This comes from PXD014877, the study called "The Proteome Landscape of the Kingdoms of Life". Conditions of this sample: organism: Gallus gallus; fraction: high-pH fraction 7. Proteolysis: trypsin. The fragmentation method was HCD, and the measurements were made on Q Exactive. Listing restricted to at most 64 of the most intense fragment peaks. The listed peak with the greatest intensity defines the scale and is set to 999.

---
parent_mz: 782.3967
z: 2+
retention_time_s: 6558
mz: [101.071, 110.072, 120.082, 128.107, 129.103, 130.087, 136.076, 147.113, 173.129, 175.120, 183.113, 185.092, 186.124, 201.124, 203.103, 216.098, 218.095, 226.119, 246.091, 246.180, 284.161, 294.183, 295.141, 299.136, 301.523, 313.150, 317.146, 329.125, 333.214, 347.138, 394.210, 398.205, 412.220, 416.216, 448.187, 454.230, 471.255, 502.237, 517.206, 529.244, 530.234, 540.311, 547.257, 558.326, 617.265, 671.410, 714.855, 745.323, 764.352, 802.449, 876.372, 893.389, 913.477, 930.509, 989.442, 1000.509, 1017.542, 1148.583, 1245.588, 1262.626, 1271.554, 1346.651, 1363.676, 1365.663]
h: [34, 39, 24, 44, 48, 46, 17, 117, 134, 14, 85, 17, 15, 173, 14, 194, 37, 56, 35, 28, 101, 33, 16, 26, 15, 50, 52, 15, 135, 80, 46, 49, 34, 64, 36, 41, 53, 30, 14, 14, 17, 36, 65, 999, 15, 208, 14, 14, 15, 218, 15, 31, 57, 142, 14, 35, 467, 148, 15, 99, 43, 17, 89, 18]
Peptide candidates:
- VTTNMSQMLP(+15.99)QAVK | 0.99
Theoretical neutral mass: 1562.7796 Da | Error: -0.5 ppm | Explained intensity: 84% | Bond coverage: 10 of 13 | Organism: Gallus gallus | Measured neutral mass: 1562.779 Da
Fragment ions: imm Q (101.071); y1-18 (129.103); y1-17 (130.087); y1 (147.113); a2 (173.129); b2-18 (183.113); internal-TT-18 (185.092); b2 (201.124); internal-TT (203.103); internal-TN (216.098); internal-NM-28 (218.095); internal-NM (246.091); y2 (246.180); b3-18 (284.161); internal-TTN-18 (299.136); internal-P(+15.99)QA (313.150); internal-TTN (317.146); internal-TNM (347.138); b4-18 (398.205); internal-P(+15.99)QAV (412.220); b4 (416.216); internal-TTNM (448.187); b5-18 (529.244); b5-17 (530.234); b5 (547.257); y5 (558.326); b6-17 (617.265); y6 (671.410); b7-17 (745.323); y7 (802.449); b8 (893.389); y8-17 (913.477); y8 (930.509); b9-17 (989.442); y9-17 (1000.509); y9 (1017.542); y10 (1148.583); y11 (1262.626); y12-17 (1346.651); y12 (1363.676)